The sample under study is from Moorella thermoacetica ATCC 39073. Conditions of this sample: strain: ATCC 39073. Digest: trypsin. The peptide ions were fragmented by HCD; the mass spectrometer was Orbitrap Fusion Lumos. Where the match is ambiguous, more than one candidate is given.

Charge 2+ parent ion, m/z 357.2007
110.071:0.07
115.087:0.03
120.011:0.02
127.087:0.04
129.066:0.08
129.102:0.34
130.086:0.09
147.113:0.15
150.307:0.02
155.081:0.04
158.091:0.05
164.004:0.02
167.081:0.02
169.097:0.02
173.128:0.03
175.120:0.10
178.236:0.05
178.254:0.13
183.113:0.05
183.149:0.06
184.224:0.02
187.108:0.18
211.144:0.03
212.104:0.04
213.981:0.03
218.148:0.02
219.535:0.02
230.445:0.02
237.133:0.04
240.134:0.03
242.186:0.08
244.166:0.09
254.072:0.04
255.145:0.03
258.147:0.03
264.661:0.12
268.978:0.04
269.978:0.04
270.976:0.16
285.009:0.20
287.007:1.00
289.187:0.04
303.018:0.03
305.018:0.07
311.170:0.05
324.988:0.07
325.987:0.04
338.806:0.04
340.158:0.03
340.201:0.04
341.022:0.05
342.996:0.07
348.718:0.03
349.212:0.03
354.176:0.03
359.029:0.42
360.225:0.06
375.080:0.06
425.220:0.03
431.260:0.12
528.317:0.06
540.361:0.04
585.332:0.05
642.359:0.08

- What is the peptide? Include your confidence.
  AGGPAAAAK
Posterior probability: 99%

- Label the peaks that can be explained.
  b2 (129.07); y1-H2O (129.10); y1-NH3 (130.09); y1 (147.11); a3 (158.09); y2 (218.15); y6^2 (264.66); y3 (289.19); b5 (354.18); y4 (360.23); b6 (425.22); y5 (431.26); y6 (528.32); y7 (585.33); y8 (642.36)

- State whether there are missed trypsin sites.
  No missed sites.

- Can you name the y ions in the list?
  y1, y2, y3, y4, y5, y6, y7 and y8.

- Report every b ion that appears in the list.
  b2, b5 and b6.

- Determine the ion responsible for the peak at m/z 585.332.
  m/z 585.332 corresponds to y7, i.e. the last 7 residues (GPAAAAK), charge 1+.